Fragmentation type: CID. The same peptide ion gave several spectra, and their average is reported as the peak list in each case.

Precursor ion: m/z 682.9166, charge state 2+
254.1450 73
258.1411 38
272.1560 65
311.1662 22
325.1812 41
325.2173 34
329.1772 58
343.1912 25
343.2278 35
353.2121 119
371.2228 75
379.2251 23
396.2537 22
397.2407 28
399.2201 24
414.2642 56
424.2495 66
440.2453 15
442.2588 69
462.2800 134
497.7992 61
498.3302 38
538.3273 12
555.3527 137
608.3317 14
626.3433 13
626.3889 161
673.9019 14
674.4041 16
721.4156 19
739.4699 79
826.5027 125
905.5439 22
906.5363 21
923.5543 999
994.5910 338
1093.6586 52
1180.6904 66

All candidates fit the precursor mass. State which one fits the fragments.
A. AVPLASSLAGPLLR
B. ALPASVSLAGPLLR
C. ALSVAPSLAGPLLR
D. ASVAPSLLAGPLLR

Option C. Per candidate, the matched b and y ions number 6 for A, 9 for B, 15 for C and 7 for D.

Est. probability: 0.99
Fragment matches: {"498.33": "y4", "555.35": "y5", "626.39": "y6", "739.47": "y7", "826.50": "y8", "923.55": "y9", "462.28": "y9(2+)", "994.59": "y10", "497.80": "y10(2+)", "1093.66": "y11", "1180.69": "y12", "272.16": "b3", "371.22": "b4", "442.26": "b5", "626.34": "b7", "538.33": "y5-NH3", "905.54": "y9-H2O", "254.15": "b3-H2O", "353.21": "b4-H2O", "424.25": "b5-H2O", "608.33": "b7-H2O", "721.42": "b8-H2O", "343.23": "a4", "414.26": "a5", "673.90": "precursor-H2O(2+)", "258.14": "int. SVA", "329.18": "int. SLAG", "674.40": "precursor-H2O(2+) M+1", "906.54": "y9-H2O M+1"}